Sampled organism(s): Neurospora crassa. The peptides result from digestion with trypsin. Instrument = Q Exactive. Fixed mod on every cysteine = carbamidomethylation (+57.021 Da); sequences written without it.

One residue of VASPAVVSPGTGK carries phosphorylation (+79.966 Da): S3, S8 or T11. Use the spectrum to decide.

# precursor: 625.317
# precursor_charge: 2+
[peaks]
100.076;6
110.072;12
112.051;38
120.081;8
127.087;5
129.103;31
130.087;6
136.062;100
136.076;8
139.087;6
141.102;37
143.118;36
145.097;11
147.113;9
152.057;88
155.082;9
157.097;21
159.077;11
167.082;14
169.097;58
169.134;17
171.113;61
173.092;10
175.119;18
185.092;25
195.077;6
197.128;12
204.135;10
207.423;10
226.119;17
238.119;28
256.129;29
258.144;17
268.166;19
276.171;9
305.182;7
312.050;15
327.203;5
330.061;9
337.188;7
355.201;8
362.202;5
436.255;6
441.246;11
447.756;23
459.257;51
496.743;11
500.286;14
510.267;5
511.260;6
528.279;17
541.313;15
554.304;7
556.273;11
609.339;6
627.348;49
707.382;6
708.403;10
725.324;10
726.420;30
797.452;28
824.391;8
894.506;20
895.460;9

ion(s): y3 at 305.182, y4 at 362.202 and y5 at 459.257 | fits: S8 | does not fit: T11. A fit to b3 at 258.144, y10²⁺ at 496.743 and y7 at 725.324 is obtained with S8 and not with S3. With the modification at S8, the peptide reads VASPAVVS[+79.9663]PGTGK.

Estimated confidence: high, 90%
Peaks accounted for:
| m/z | ion |
|---|---|
| 171.113 | b2 |
| 459.257 | y5 |
| 627.348 | y7-H3PO4 |
| 143.118 | a2 |
| 129.103 | y1-H2O |
| 726.420 | y8-H3PO4 |
| 256.129 | internal-ASP |
| 238.119 | internal-ASP-H2O |
| 797.452 | y9-H3PO4 |
| 447.756 | y10-H3PO4²⁺ |
| 894.506 | y10-H3PO4 |
| 268.166 | internal-PAV |
| 528.279 | y6-H3PO4 |
| 258.144 | b3 |
| 441.246 | y5-H2O |
| 496.743 | y10²⁺ |
| 204.135 | y2 |
| 725.324 | y7 |
| 147.113 | y1 |
| 824.391 | y8 |
| 355.201 | b4 |
| 305.182 | y3 |
| 337.188 | b4-H2O |
| 130.087 | y1-NH3 |
| 362.202 | y4 |
| 327.203 | a4 |